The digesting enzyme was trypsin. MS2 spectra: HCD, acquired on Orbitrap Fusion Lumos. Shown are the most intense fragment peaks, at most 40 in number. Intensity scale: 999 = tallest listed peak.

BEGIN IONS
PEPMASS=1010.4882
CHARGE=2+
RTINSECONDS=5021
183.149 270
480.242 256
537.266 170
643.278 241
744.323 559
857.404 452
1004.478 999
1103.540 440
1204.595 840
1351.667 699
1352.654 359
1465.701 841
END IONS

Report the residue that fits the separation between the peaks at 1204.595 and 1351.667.
Taking the difference yields 147.072, in agreement with phenylalanine (F), residue mass 147.068.

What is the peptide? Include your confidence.
EASGPINFTVFLTM[Dioxidation]FGEK
Conf.: fairly high, 90%

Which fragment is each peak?
y4: 480.242
b6-H2O: 537.266
y5: 643.278
y6: 744.323
y7: 857.404
y8: 1004.478
y9: 1103.540
y10: 1204.595
y11: 1351.667
y12: 1465.701

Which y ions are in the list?
y4, y5, y6, y7, y8, y9, y10, y11 and y12.

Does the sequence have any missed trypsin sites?
None were missed.

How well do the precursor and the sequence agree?
The expected m/z is 1010.4902, making the error -2.0 ppm.